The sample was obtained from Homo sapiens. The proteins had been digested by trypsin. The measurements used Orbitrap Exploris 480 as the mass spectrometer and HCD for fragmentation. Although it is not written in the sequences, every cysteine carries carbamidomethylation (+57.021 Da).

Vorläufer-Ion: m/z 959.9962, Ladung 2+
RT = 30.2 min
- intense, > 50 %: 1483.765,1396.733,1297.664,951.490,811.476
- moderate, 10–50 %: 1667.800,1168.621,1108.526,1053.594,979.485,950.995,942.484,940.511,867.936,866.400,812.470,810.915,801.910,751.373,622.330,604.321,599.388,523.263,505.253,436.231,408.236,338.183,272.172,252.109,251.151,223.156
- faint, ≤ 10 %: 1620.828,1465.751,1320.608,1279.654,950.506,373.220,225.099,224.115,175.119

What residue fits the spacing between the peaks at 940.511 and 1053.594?
A residue mass of 113.084, that of leucine or isoleucine (L/I), matches the observed gap of 113.083.

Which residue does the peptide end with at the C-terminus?
It is arginine (R).

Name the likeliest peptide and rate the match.
1. ALNHSVEDIEPDLLTPR | high, 99%

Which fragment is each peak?
1483.765 (y13+); 1297.664 (y11+); 1396.733 (y12+); 951.490 (prec-NH3++); 1168.621 (y10+); 599.388 (y5+); 1053.594 (y9+); 940.511 (y8+); 950.995 (prec-H2O++); 810.915 (y14++); 523.263 (b5+); 408.236 (a4+); 436.231 (b4+); 1108.526 (b10+); 866.400 (b8+); 272.172 (y2+); 604.321 (b6-H2O+); 801.910 (y14-H2O++); 252.109 (int NH); 867.936 (y15++); 979.485 (b9+); 622.330 (b6+); 751.373 (b7+); 505.253 (b5-H2O+); 1465.751 (y13-H2O+); 1620.828 (y14+); 373.220 (y3+); 225.099 (int HS); 175.119 (y1+); 224.115 (int NH-CO); 1279.654 (y11-H2O+); 1320.608 (b12+)

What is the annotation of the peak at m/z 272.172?
Peak at m/z 272.172, assigned y2+: the last 2 residues (PR), charge 1+.

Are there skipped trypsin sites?
Missed cleavages: none.

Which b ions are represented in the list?
b4, b5, b6, b7, b8, b9, b10 and b12.